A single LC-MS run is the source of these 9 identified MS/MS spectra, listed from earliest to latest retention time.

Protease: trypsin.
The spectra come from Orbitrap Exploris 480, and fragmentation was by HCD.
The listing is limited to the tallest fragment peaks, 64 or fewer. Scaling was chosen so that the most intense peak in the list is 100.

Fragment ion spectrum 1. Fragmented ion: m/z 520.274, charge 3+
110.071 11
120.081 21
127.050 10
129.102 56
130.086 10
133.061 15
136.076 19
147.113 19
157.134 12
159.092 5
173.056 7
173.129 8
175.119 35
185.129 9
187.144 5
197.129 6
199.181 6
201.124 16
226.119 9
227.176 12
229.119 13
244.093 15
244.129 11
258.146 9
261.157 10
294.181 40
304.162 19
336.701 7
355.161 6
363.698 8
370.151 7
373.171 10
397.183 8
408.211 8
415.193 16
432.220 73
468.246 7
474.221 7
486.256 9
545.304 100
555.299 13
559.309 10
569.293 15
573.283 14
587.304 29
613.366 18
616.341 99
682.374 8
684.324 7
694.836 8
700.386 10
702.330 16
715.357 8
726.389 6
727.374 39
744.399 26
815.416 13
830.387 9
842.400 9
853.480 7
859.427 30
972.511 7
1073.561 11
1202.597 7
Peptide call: IDKETIDQALQER
Est. probability: 99%
Backbone bonds with an ion: 11 of 12
Measured neutral mass: 1557.800 Da
Explained peaks:
175.119: y1 +R
304.162: y2 +E
432.220: y3 +Q
545.304: y4 +L
616.341: y5 +A
744.399: y6 +Q
859.427: y7 +D
972.511: y8 +I
1073.561: y9 +T
1202.597: y10 +E
229.119: b2 +ID
486.256: b4 +KE
587.304: b5 +T
700.386: b6 +I
815.416: b7 +D
408.211: b7^2
415.193: y3-NH3
726.389: y6-H2O
727.374: y6-NH3
363.698: y6-H2O^2
842.400: y7-NH3
468.246: b4-H2O
569.293: b5-H2O
682.374: b6-H2O
555.299: b10-H2O^2
201.124: a2
559.309: a5
157.134: int. AL-CO
185.129: int. AL
244.093: int. DQ
244.129: int. DK
258.146: int. KE
355.161: int. DKE-H2O
373.171: int. DKE
474.221: int. DKET

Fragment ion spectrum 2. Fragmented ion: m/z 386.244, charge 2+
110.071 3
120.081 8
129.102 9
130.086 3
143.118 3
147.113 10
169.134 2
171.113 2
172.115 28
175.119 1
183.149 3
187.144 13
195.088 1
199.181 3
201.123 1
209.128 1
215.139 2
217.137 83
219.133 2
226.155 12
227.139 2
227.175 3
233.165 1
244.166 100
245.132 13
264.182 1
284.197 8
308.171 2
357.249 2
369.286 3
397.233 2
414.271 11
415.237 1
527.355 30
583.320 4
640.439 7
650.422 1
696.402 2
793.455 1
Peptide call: MIIGIPK
Est. probability: 99%
Backbone bonds with an ion: 6 of 6
Measured neutral mass: 770.473 Da
Explained peaks:
147.113: y1 +K
244.166: y2 +P
357.249: y3 +I
414.271: y4 +G
527.355: y5 +I
264.182: y5^2
640.439: y6 +I
245.132: b2 +MI
415.237: b4 +IG
129.102: y1-H2O
130.086: y1-NH3
226.155: y2-H2O
227.139: y2-NH3
217.137: a2
143.118: int. IG-CO
171.113: int. IG
199.181: int. II-CO
227.175: int. II
284.197: int. IIG

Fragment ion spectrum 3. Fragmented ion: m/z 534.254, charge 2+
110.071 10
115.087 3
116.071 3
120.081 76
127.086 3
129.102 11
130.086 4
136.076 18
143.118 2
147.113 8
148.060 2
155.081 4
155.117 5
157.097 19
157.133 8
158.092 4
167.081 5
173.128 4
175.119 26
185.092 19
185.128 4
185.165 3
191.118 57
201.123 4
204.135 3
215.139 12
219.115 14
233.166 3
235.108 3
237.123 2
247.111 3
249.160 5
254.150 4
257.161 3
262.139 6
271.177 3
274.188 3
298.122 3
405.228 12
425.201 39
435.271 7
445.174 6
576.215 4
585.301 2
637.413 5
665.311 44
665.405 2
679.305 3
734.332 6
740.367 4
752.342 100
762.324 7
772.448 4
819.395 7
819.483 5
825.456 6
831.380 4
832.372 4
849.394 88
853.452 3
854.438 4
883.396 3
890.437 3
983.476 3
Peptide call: AFPSMEMVR
Est. probability: 99%
Backbone bonds with an ion: 6 of 8
Measured neutral mass: 1066.493 Da
Explained peaks:
175.119: y1 +R
274.188: y2 +V
405.228: y3 +M
665.311: y5 +ME
752.342: y6 +S
849.394: y7 +P
425.201: y7^2
219.115: b2 +AF
158.092: y1-NH3
257.161: y2-NH3
734.332: y6-H2O
831.380: y7-H2O
832.372: y7-NH3
191.118: a2
157.097: int. PS-CO
167.081: int. PS-H2O
185.092: int. PS
445.174: int. PSME
576.215: int. PSMEM
120.081: immonium F

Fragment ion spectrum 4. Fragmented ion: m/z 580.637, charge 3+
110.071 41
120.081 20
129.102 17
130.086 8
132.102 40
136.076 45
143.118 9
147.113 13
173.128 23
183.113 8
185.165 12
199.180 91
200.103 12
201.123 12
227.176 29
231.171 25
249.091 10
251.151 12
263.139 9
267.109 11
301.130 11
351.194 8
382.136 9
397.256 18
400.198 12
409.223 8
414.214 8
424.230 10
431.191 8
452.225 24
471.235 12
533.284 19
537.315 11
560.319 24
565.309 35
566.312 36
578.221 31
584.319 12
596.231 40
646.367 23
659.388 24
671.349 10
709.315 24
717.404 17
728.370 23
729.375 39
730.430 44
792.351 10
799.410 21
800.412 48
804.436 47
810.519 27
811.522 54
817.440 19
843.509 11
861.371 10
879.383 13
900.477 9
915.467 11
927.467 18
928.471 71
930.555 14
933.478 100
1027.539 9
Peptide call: EHDVDITSLAVYHLK
Est. probability: 99%
Backbone bonds with an ion: 10 of 14
Measured neutral mass: 1738.889 Da
Explained peaks:
147.113: y1 +K
397.256: y3 +HL
560.319: y4 +Y
659.388: y5 +V
730.430: y6 +A
843.509: y7 +L
267.109: b2 +EH
382.136: b3 +D
596.231: b5 +VD
709.315: b6 +I
129.102: y1-H2O
130.086: y1-NH3
578.221: b5-H2O
792.351: b7-H2O
879.383: b8-H2O
400.198: int. VYH
414.214: int. YHL
471.235: int. AVYH
110.071: immonium H
136.076: immonium Y

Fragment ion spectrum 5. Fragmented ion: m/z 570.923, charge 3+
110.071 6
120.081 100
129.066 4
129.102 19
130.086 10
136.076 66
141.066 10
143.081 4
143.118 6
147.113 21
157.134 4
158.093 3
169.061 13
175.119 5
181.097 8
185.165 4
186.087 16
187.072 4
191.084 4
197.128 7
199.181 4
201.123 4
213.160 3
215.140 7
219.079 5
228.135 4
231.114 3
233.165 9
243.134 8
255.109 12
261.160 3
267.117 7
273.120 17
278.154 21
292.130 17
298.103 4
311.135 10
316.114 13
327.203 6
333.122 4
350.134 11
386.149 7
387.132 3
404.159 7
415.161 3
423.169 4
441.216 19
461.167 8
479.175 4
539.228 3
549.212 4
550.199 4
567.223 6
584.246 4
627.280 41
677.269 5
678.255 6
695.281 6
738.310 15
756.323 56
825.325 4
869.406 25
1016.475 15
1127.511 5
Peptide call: ANSMYQFLEGEYMK
Est. probability: 99%
Backbone bonds with an ion: 11 of 13
Measured neutral mass: 1709.747 Da
Explained peaks:
147.113: y1 +K
278.154: y2 +M
441.216: y3 +Y
627.280: y5 +GE
756.323: y6 +E
869.406: y7 +L
1016.475: y8 +F
186.087: b2 +AN
273.120: b3 +S
404.159: b4 +M
567.223: b5 +Y
695.281: b6 +Q
129.102: y1-H2O
130.086: y1-NH3
738.310: y6-H2O
1127.511: y9-NH3
169.061: b2-NH3
255.109: b3-H2O
386.149: b4-H2O
387.132: b4-NH3
549.212: b5-H2O
550.199: b5-NH3
677.269: b6-H2O
678.255: b6-NH3
825.325: b7-NH3
158.093: a2
539.228: a5
187.072: int. EG
191.084: int. SM-CO
215.140: int. LE-CO
219.079: int. SM
233.165: int. FL-CO
243.134: int. LE
261.160: int. FL
292.130: int. YQ
298.103: int. EGE-H2O
316.114: int. EGE
333.122: int. NSM
350.134: int. GEY
423.169: int. MYQ
479.175: int. EGEY
120.081: immonium F
136.076: immonium Y

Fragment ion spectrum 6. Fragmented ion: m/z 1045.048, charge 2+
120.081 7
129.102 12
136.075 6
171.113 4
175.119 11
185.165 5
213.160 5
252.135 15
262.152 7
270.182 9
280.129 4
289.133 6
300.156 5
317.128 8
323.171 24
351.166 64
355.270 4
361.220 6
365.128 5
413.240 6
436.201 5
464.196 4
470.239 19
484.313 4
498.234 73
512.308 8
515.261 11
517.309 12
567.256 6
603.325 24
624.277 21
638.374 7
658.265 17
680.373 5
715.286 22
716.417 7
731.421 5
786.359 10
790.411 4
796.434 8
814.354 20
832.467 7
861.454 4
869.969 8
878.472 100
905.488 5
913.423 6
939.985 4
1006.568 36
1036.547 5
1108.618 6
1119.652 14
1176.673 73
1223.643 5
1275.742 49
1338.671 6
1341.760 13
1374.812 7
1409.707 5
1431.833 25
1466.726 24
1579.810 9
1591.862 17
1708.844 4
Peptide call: (pyro)-QPAAFC(cam)GVVGLKPTYGVVSR
Est. probability: 99%
Backbone bonds with an ion: 15 of 19
Measured neutral mass: 2088.081 Da
Explained peaks:
175.119: y1 +R
262.152: y2 +S
361.220: y3 +V
517.309: y5 +GV
680.373: y6 +Y
878.472: y8 +PT
1006.568: y9 +K
1119.652: y10 +L
1176.673: y11 +G
1275.742: y12 +V
638.374: y12^2
1374.812: y13 +V
1431.833: y14 +G
716.417: y14^2
1591.862: y15 +C(cam)
796.434: y15^2
869.969: y16^2 +F
905.488: y17^2 +A
280.129: b3 +(pyro)-QPA
351.166: b4 +A
498.234: b5 +F
658.265: b6 +C(cam)
715.286: b7 +G
814.354: b8 +V
913.423: b9 +V
861.454: y8-NH3
252.135: a3
323.171: a4
470.239: a5
786.359: a8
171.113: int. GL
270.182: int. VGL
317.128: int. C(cam)GV
365.128: int. FC(cam)G
464.196: int. FC(cam)GV
120.081: immonium F
136.075: immonium Y

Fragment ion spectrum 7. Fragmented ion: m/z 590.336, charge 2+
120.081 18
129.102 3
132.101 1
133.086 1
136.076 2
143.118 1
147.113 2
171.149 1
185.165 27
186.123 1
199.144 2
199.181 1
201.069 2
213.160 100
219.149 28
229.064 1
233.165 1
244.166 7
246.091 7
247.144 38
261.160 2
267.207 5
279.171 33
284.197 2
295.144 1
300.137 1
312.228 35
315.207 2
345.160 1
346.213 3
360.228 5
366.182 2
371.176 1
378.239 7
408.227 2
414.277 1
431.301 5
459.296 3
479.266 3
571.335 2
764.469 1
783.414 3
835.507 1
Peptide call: MNVAFFLIPK
Est. probability: 90%
Backbone bonds with an ion: 5 of 9
Measured neutral mass: 1178.657 Da
Explained peaks:
147.113: y1 +K
244.166: y2 +P
764.469: y6
835.507: y7 +A
246.091: b2 +MN
345.160: b3 +V
129.102: y1-H2O
229.064: b2-NH3
120.081: immonium F

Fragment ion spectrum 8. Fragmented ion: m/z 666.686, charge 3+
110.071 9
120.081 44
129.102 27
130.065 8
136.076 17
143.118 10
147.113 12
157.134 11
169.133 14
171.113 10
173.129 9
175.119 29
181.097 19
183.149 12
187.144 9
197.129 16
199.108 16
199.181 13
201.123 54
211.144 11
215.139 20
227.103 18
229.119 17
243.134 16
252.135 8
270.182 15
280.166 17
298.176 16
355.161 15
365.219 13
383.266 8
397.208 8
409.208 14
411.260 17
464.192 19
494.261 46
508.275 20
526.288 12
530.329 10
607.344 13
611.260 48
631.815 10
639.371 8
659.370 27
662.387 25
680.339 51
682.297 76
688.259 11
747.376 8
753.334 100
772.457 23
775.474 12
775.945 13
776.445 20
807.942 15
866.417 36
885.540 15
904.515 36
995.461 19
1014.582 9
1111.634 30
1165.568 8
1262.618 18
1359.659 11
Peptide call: DLPTVLPPGLEIAAFC(cam)ER
Est. probability: 99%
Backbone bonds with an ion: 12 of 17
Measured neutral mass: 1997.036 Da
Explained peaks:
175.119: y1 +R
464.192: y3 +C(cam)E
611.260: y4 +F
682.297: y5 +A
753.334: y6 +A
866.417: y7 +I
995.461: y8 +E
1165.568: y10 +GL
1262.618: y11 +P
631.815: y11^2
680.339: y12^2 +P
229.119: b2 +DL
526.288: b5 +PTV
639.371: b6 +L
409.208: b4-H2O
508.275: b5-H2O
201.123: a2
298.176: a3
143.118: int. GL-CO
171.113: int. GL
181.097: int. PT-H2O
183.149: int. LP-CO
199.108: int. PT
211.144: int. LP
215.139: int. LE-CO
243.134: int. LE
252.135: int. PPG
365.219: int. LPPG
397.208: int. PGLE
411.260: int. LPTV
494.261: int. PPGLE
607.344: int. PPGLEI
120.081: immonium F

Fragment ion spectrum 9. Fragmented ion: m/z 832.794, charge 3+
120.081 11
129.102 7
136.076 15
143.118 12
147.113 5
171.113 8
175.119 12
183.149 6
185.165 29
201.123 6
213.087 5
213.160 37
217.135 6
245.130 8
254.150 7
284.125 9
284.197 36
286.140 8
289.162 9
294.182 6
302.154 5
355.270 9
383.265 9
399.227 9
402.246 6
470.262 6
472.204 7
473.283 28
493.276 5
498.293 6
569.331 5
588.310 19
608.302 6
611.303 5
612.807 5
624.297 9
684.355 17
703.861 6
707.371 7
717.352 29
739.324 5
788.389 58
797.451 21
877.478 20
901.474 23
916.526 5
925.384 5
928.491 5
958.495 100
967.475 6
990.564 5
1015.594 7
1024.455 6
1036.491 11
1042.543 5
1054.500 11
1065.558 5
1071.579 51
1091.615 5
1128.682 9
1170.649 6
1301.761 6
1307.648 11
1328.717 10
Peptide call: EGIDLTIVGPEAPLTLGIVDAFQK
Est. probability: 90%
Backbone bonds with an ion: 8 of 23
Measured neutral mass: 2495.360 Da
Explained peaks:
147.113: y1 +K
493.276: y4 +AFQ
608.302: y5 +D
707.371: y6 +V
877.478: y8 +GI
990.564: y9 +L
1091.615: y10 +T
1301.761: y12 +PL
129.102: y1-H2O
611.303: b6-H2O
120.081: immonium F
Likely also present: VLAVDADPDASLGTVLGIAEDALNR (3+, m/z 832.44): y1 175.119, b2 213.160, b3 284.197, y2 289.162, b4 383.265, y3 402.246, y4 473.283, b5 498.293, b6 569.331, y5 588.310, b7 684.355, y6 717.352, y7 788.389, y8 901.474, y9 958.495, b10 967.475, b11 1054.500, y10 1071.579, y11 1170.649, y13 1328.717